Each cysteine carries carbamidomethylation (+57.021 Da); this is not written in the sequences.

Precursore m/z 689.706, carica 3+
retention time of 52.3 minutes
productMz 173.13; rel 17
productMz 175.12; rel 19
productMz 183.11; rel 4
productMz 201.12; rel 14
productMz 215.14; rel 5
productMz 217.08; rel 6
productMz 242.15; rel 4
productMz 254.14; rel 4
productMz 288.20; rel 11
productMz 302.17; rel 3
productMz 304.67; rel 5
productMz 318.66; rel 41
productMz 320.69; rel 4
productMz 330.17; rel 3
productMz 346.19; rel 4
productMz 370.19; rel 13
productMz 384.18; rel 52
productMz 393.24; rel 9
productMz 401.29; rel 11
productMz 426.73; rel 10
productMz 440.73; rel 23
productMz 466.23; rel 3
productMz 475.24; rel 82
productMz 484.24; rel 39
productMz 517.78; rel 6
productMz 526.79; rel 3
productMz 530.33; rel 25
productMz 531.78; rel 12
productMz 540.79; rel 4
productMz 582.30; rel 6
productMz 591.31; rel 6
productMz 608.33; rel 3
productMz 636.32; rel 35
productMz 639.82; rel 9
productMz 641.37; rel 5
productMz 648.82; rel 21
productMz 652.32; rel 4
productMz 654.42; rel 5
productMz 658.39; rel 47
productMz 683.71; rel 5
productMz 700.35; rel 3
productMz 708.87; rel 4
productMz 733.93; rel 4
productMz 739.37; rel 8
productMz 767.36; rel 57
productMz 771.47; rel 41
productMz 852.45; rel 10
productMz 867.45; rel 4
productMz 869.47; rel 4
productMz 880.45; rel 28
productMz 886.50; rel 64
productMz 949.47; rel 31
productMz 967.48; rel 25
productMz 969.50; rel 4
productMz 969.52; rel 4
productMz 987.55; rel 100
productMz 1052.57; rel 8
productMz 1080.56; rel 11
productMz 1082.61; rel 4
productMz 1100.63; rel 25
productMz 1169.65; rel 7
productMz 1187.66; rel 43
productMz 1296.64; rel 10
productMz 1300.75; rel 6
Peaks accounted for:
987.55	y8
475.24	b9-H2O^2
886.50	y7
767.36	b7
384.18	b7^2
658.39	y5
1187.66	y10
771.47	y6
318.66	b6^2
484.24	b9^2
636.32	b6
949.47	b9-H2O
880.45	b8
1100.63	y9
530.33	y4
967.48	b9
440.73	b8^2
648.82	b12^2
175.12	y1
173.13	int. LS-CO
201.12	int. LS
531.78	b10-H2O^2
401.29	y3
1080.56	b10
288.20	y2
852.45	a8
1296.64	b12
639.82	b12-H2O^2
393.24	b3
1052.57	a10
739.37	a7
1169.65	y10-H2O
1300.75	y11
591.31	b11^2
582.30	b11-H2O^2
217.08	int. TD
683.71	precursor-H2O^3
215.14	int. LT
641.37	y5-NH3
183.11	int. LS-H2O
540.79	b10^2
869.47	y7-NH3
1082.61	y9-H2O
320.69	y5-H2O^2
242.15	int. IQ
254.14	b5^2
302.17	int. SLT
608.33	a6
330.17	int. LTD
Top candidate: RVHGGEMLSLTDIQEILR (almost certain)
Modifications: none
Elemental formula: C88H151N27O28S
Monoisotopic mass: 2066.0943 Da
Explained intensity: 93%
Backbone bonds with an ion: 14 of 17
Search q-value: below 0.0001
Protein: Septum site-determining protein MinD (minD, Q0KFI4)
Protein's organism: Cupriavidus necator

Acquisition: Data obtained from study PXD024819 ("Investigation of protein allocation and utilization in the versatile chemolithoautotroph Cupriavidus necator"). Sampled organism(s): Cupriavidus necator H16. Sample conditions: strain: H16 (DSM 428); genome: GCA_000009285.2; material: whole cells; setting: chemostat steady state; medium: minimal medium, ammonium limitation (fructose carbon source); dilution rate: 0.25 per hour. Digested with trypsin. The peptide ions were fragmented by HCD; the mass spectrometer was Q Exactive HF.